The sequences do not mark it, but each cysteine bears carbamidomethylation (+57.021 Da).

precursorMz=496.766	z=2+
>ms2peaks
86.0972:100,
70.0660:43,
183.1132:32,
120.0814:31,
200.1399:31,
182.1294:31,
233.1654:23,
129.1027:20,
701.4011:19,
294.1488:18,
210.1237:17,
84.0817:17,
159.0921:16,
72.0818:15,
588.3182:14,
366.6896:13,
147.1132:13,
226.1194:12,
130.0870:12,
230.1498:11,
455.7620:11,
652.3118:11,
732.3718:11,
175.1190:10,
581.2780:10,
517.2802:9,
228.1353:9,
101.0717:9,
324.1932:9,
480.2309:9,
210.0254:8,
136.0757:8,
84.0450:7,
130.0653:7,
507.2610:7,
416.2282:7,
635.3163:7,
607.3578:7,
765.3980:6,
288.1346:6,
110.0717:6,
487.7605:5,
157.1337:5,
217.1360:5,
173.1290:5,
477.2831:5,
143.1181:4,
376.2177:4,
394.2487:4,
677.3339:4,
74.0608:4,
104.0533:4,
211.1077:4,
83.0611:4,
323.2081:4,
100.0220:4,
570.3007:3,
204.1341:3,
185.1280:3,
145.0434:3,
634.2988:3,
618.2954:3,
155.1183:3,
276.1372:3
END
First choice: QVLATWM(+15.99)K
Est. probability: 99%
Alternatives: none found
Formula: C45H73N11O12S
Calculated mass: 991.5161 Da
Intensity explained: 58%
Bond coverage: 6 of 7
Order not fixed by the main ion series: Q1-V2
Ion assignments: 86.0972: imm L/I, 200.1399: a2, 129.1027: y1-H2O, 701.4011: y6-CH4SO, 294.1488: y2, 210.1237: b2-H2O, 84.0817: imm K-NH3, 159.0921: imm W, 72.0818: imm V, 588.3182: y5-CH4SO, 147.1132: y1, 130.0870: y1-NH3, 230.1498: y2-CH4SO, 652.3118: y5, 581.2780: y4, 517.2802: y4-CH4SO, 228.1353: b2, 101.0717: a1, 324.1932: b3-NH3, 480.2309: y3, 84.0450: imm Q-NH3, 416.2282: y3-CH4SO, 765.3980: y6, 288.1346: int TW, 487.7605: prec-H2O++, 157.1337: int LA-CO, 394.2487: b4-H2O, 74.0608: imm T, 104.0533: imm M, 211.1077: b2-NH3, 323.2081: b3-H2O, 185.1280: int LA, 634.2988: y5-H2O, 276.1372: y2-H2O

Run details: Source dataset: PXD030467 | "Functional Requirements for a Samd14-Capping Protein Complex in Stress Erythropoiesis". Conditions of this sample: organism: Mus musculus; material: G1E-ΔEnh cells, anti-HA pulldown. Acquisition was done on Q Exactive.